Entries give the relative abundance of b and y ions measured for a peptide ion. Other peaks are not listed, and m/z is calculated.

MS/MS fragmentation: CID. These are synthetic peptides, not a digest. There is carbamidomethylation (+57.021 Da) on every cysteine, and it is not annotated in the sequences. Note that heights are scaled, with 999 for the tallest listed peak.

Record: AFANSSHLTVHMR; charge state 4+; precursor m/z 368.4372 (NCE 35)
148.411 <12> y3+++
175.119 <14> y1
181.434 <1> y4+++
215.116 <5> y5+++
219.113 <999> b2
222.113 <53> y3++
271.647 <30> y4++
290.150 <72> b3
298.497 <25> y7+++
306.159 <50> y2
322.171 <44> y5++
327.508 <30> y8+++
378.713 <55> y6++
389.196 <85> b11+++
394.533 <595> y10+++
404.193 <34> b4
414.704 <11> b8++
432.877 <28> b12+++
443.218 <51> y3
447.242 <141> y7++
465.227 <22> b9++
490.758 <193> y8++
491.225 <193> b5
514.762 <1> b10++
534.274 <838> y9++
542.287 <18> y4
578.257 <3> b6
583.291 <18> b11++
591.296 <437> y10++
626.814 <37> y11++
643.334 <19> y5
715.316 <5> b7
756.419 <8> y6
828.400 <1> b8
893.477 <2> y7
929.448 <1> b9

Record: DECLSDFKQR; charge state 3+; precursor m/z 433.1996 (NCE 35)
152.092 <2> y2++
175.119 <33> y1
245.077 <172> b2
289.674 <319> y4++
303.178 <38> y2
347.188 <53> y5++
390.704 <366> y6++
405.107 <102> b3
447.246 <421> y7++
498.211 <16> b8++
527.261 <999> y8++
562.240 <13> b9++
578.341 <16> y4
591.782 <75> y9++
605.224 <21> b5
693.368 <10> y5
720.250 <43> b6
780.400 <12> y6
867.319 <1> b7
893.484 <1> y7
1053.515 <1> y8

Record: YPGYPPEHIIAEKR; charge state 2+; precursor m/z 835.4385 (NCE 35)
261.123 <14> b2
303.214 <68> y2
318.145 <101> b3
432.257 <19> y3
433.764 <5> y7++
471.211 <4> b8++
481.208 <134> b4
498.285 <11> y8++
503.294 <27> y4
546.812 <38> y9++
578.261 <20> b5
584.295 <3> b10++
595.338 <734> y10++
616.378 <37> y5
675.314 <12> b6
676.870 <83> y11++
705.380 <397> y12++
729.462 <38> y6
748.383 <7> b13++
753.907 <155> y13++
804.356 <999> b7
866.521 <50> y7
941.415 <11> b8
995.563 <28> y8
1054.499 <16> b9
1092.616 <96> y9
1167.583 <13> b10
1189.669 <713> y10
1238.620 <5> b11
1352.732 <17> y11
1367.663 <53> b12
1409.754 <25> y12
1495.758 <38> b13
1506.806 <2> y13

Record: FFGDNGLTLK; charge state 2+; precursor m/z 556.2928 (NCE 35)
260.197 <10> y2
295.144 <173> b2
352.166 <20> b3
361.245 <41> y3
380.714 <1> y7++
409.224 <2> y8++
467.193 <41> b4
474.329 <11> y4
482.759 <77> y9++
531.350 <29> y5
581.235 <10> b5
638.257 <1> b6
645.393 <65> y6
751.341 <13> b7
760.420 <40> y7
817.441 <999> y8
852.389 <6> b8
964.510 <50> y9
965.473 <33> b9

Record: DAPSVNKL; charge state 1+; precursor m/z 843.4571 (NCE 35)
260.197 <12> y2
284.124 <13> b3
371.156 <10> b4
374.240 <169> y3
470.225 <43> b5
473.308 <50> y4
560.340 <41> y5
584.267 <74> b6
657.393 <929> y6
712.362 <75> b7
728.430 <999> y7

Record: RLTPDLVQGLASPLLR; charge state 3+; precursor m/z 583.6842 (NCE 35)
175.119 <29> y1
186.124 <10> b3++
201.147 <8> y3++
249.674 <11> y4++
270.192 <12> b2
288.203 <35> y2
292.164 <1> b5++
293.190 <8> y5++
328.708 <13> y6++
348.706 <28> b6++
371.240 <43> b3
385.250 <34> y7++
398.240 <336> b7++
401.287 <18> y3
413.761 <37> y8++
462.269 <144> b8++
477.790 <368> y9++
490.780 <401> b9++
498.340 <456> y4
527.324 <84> y10++
547.322 <999> b10++
583.320 <2> b5
585.372 <2> y5
626.356 <701> b12++
641.380 <6> y12++
656.409 <764> y6
696.404 <258> b6
731.425 <67> b14++
740.430 <28> y14++
769.493 <132> y7
787.967 <103> b15++
795.472 <347> b7
826.515 <352> y8
923.531 <77> b8
954.573 <80> y9
980.552 <141> b9
1053.641 <8> y10
1093.636 <10> b10
1164.674 <1> b11
1251.706 <2> b12

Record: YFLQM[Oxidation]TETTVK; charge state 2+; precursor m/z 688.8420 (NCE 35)
246.181 <25> y2
289.163 <1> y5++
311.139 <519> b2
339.687 <2> y6++
347.229 <80> y3
413.205 <8> y7++
424.223 <147> b3
448.277 <211> y4
477.234 <117> y8++
533.776 <999> y9++
552.282 <89> b4
577.319 <131> y5
607.310 <259> y10++
678.367 <285> y6
699.317 <38> b5
800.365 <36> b6
825.402 <668> y7
929.407 <82> b7
953.461 <766> y8
1030.455 <56> b8
1066.545 <915> y9
1131.503 <26> b9
1213.613 <78> y10
1230.571 <60> b10

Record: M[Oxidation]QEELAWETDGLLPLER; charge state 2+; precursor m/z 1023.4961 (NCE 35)
304.162 <14> y2
405.144 <18> b3
417.246 <14> y3
456.761 <4> y8++
507.285 <10> y9++
514.298 <999> y4
534.186 <35> b4
627.382 <470> y5
647.271 <45> b5
700.364 <48> y12++
718.308 <88> b6
740.466 <51> y6
797.488 <231> y7
821.428 <10> y14++
904.387 <145> b7
912.515 <128> y8
949.978 <15> y16++
1013.563 <246> y9
1033.430 <48> b8
1134.477 <52> b9
1142.605 <313> y10
1249.504 <129> b10
1306.526 <47> b11
1328.684 <355> y11
1399.722 <174> y12
1419.610 <330> b12
1512.806 <61> y13
1532.694 <765> b13
1629.746 <13> b14
1641.848 <40> y14
1742.831 <22> b15
1770.891 <16> y15
1871.873 <45> b16
1898.949 <5> y16